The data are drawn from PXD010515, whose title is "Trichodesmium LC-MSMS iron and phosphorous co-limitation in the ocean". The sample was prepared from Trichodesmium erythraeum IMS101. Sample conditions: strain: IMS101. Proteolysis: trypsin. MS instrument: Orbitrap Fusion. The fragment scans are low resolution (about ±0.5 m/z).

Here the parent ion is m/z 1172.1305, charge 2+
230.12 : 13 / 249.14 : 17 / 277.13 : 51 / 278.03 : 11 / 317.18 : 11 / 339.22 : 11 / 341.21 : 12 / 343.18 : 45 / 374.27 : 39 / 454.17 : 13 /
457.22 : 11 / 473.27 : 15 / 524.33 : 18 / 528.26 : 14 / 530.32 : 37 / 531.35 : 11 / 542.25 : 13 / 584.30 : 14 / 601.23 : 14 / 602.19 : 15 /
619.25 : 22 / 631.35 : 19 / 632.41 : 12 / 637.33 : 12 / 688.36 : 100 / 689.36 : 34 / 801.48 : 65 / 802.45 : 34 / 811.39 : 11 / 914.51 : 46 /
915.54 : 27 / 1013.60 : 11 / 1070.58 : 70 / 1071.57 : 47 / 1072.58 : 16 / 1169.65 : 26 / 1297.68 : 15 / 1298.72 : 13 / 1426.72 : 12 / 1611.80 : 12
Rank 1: FEINDLNAEQVGVIIGTGVGGIK
Confidence in the match: high, 99%
PTMs: none
Elemental formula: C104H171N27O34
Precursor error: -0.7 ppm
Intensity explained: 77%
Backbone bonds with an ion: 16 of 22
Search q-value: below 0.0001
Species: Trichodesmium erythraeum
Precursor neutral mass: 2342.246 Da
Labelled peaks:
* 317.18 = y3
* 374.27 = y4
* 473.27 = y5
* 530.32 = y6
* 631.35 = y7
* 688.36 = y8
* 801.48 = y9
* 914.51 = y10
* 1013.60 = y11
* 1070.58 = y12
* 1169.65 = y13
* 1297.68 = y14
* 1426.72 = y15
* 1611.80 = y17
* 277.13 = b2
* 619.25 = b5
* 601.23 = b5-H2O
* 602.19 = b5-NH3
* 249.14 = a2
* 531.35 = y6 13C
* 689.36 = y8 13C
* 802.45 = y9 13C
* 915.54 = y10 13C
* 1071.57 = y12 13C
* 1298.72 = y14 13C